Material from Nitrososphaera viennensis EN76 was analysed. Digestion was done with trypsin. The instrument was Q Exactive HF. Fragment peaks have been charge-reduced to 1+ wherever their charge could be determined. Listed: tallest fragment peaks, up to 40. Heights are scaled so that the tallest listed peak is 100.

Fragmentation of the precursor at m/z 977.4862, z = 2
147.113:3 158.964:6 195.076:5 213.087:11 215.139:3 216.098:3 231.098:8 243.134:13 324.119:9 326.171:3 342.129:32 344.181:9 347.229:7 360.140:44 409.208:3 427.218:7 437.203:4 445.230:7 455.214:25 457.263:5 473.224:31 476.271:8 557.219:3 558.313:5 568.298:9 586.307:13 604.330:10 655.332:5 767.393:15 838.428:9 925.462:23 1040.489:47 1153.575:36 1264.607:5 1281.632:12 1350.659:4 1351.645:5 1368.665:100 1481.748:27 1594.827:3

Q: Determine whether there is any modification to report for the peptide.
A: No modification to report.

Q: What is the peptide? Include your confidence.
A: ETELISQIDSAYQESLK, 0.99

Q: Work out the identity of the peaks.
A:
mz,ion
147.113,y1
213.087,b2-H2O
215.139,EL-CO internal
216.098,SQ internal
231.098,b2
243.134,EL internal
326.171,TEL-H2O internal
342.129,b3-H2O
344.181,TEL internal
347.229,y3
360.140,b3
445.230,a4
455.214,b4-H2O
457.263,TELI internal
473.224,b4
476.271,y4
558.313,a5
568.298,b5-H2O
586.307,b5
604.330,y5
655.332,b6-H2O
767.393,y6
838.428,y7
925.462,y8
1040.489,y9
1153.575,y10
1264.607,y11-NH3
1281.632,y11
1351.645,y12-NH3
1368.665,y12
1481.748,y13
1594.827,y14

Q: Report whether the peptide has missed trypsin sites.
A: Zero missed sites.